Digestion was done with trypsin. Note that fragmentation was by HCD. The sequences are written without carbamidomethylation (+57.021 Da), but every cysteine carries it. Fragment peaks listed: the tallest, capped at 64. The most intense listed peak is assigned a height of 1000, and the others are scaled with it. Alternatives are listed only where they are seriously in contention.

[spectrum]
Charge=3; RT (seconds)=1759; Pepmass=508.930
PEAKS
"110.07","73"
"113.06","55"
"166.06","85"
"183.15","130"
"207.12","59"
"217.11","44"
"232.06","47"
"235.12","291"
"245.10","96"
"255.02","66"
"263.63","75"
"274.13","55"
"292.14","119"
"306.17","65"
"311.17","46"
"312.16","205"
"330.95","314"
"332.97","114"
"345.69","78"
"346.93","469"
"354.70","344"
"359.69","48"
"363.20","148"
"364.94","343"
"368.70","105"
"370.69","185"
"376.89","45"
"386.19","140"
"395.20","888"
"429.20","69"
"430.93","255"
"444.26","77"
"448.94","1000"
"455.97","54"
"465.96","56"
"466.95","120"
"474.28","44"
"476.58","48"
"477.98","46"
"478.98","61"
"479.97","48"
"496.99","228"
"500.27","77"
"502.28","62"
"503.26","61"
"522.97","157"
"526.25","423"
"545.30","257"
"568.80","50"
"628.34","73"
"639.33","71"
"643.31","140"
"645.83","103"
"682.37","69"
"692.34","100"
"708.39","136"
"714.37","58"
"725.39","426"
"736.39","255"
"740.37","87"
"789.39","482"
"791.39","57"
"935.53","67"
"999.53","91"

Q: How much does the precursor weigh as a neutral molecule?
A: Evaluating 3 × (m/z − 1.00728) gives 1523.768 Da.

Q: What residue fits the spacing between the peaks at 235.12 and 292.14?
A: The gap amounts to 57.02; the matching residue is glycine (G) at residue mass 57.02.

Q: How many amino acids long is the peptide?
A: Length: 14 residues.

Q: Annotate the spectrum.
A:
444.26  y4+
545.30  y5+ +T
692.34  y6+ +M[Oxidation]
789.39  y7+ +P
395.20  y7++
999.53  y9+ +PL
500.27  y9++
568.80  y10++ +H
645.83  y12++ +GP
714.37  y13++ +H
476.58  y13+++
235.12  b2+ +PH
292.14  b3+ +G
526.25  b5+ +PH
263.63  b5++
312.16  b6++ +P
736.39  b7+ +L
368.70  b7++
628.34  y6-CH4SO+
725.39  y7-CH4SO+
363.20  y7-CH4SO++
386.19  y7-H2O++
935.53  y9-CH4SO+
682.37  y13-CH4SO++
217.11  b2-H2O+
274.13  b3-H2O+
359.69  b7-H2O++
207.12  a2+
708.39  a7+
245.10  internal-PM[Oxidation]
429.20  internal-HGPH
110.07  immonium H

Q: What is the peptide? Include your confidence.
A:
#1 PHGPHPLPM[Oxidation]TATPR 99%